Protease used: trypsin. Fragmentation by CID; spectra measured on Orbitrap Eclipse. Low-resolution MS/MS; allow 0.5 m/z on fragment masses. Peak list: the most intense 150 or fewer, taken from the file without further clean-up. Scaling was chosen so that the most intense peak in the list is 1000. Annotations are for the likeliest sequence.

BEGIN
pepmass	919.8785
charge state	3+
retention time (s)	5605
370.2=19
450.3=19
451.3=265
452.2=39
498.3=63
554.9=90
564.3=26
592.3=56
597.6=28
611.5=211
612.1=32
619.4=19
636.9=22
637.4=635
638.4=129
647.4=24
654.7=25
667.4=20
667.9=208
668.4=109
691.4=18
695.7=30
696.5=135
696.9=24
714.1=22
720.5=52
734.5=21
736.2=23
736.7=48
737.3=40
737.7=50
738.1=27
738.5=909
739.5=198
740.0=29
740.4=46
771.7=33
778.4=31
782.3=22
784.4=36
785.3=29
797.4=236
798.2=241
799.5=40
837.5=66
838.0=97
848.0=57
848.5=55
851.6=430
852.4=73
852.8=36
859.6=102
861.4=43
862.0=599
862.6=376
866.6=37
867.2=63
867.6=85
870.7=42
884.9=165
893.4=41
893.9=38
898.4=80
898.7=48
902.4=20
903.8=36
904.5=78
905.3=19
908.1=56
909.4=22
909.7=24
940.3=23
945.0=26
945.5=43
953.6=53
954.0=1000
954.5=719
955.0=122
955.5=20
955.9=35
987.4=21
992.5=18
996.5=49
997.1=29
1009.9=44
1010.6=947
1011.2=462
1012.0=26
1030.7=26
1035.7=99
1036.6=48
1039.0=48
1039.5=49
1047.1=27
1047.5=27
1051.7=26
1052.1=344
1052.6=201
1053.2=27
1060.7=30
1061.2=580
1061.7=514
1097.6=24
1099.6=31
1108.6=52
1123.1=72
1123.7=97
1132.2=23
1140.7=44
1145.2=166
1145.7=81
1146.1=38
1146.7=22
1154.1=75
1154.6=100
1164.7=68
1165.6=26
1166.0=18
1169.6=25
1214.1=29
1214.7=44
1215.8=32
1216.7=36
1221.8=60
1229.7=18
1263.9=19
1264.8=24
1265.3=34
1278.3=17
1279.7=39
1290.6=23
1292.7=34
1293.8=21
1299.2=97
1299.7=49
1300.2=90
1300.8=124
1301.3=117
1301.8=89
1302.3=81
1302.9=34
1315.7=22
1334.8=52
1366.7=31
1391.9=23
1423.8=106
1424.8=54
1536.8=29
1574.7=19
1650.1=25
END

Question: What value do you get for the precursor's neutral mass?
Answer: The neutral mass is 2756.614 Da, from (m/z − 1.00728) × 3.

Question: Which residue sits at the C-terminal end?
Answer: Lysine, i.e. K.

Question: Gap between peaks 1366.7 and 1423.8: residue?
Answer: Here the gap is 57.1, a match for glycine (G) with its residue mass of 57.0.

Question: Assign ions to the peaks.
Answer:
- 451.3: y1
- 637.4: y2
- 738.5: y3
- 851.6: y4
- 1035.7: y6
- 1164.7: y7
- 1279.7: y8
- 1366.7: y9
- 1423.8: y10
- 1536.8: y11
- 1650.1: y12
- 1011.2: y15++
- 866.6: b2
- 1108.6: b4
- 554.9: b4++
- 1221.8: b5
- 611.5: b5++
- 1334.8: b6
- 667.9: b6++
- 1391.9: b7
- 696.5: b7++
- 797.4: b9++
- 862.0: b10++
- 954.0: b12++
- 1010.6: b13++
- 1061.2: b14++
- 1154.6: b15++
- 1052.1: b14-H2O++
- 1145.2: b15-H2O++
- 452.2: y1 isotope
- 638.4: y2 isotope
- 739.5: y3 isotope
- 852.4: y4 isotope
- 1036.6: y6 isotope
- 1165.6: y7 isotope
- 1424.8: y10 isotope

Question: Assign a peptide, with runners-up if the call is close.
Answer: (tmtpro)-K(tmtpro)EEILLGSDELAITWK(tmtpro) - 99%

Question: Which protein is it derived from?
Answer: Transcription termination factor Rho (rho, A0A291QGB5), residues 617 to 632.